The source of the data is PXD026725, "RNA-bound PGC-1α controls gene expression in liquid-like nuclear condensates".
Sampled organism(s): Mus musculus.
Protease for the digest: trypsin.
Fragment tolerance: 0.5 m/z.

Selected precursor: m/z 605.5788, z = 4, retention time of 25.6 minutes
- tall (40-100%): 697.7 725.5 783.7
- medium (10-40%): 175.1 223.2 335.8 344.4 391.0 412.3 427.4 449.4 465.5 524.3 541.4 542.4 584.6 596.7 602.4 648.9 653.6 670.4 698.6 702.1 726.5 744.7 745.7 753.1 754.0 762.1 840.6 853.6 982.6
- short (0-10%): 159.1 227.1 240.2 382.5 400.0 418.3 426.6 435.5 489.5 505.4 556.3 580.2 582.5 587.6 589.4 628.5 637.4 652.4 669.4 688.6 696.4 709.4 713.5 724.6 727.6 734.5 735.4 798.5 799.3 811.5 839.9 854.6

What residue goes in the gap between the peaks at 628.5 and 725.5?
Peak-to-peak difference 97.0; matches proline (P), residue mass 97.1.

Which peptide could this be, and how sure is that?
KVKDAQQVEPEGQEKPSPAVVR
Probability: 0.99

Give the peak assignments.
175.1 = y1 | 541.4 = y5 | 628.5 = y6 | 725.5 = y7 | 853.6 = y8 | 982.6 = y9 | 584.6 = y11^2 | 648.9 = y12^2 | 697.7 = y13^2 | 762.1 = y14^2 | 811.5 = y15^2 | 670.4 = b6 | 335.8 = b6^2 | 798.5 = b7 | 400.0 = b7^2 | 449.4 = b8^2 | 783.7 = b14^2 | 652.4 = b6-18 | 726.5 = y7 isotope | 854.6 = y8 isotope

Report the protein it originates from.
Protein PRRC2C (Prrc2c, Q3TLH4), residues 2079 to 2100.

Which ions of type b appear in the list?
b6, b7, b8 and b14.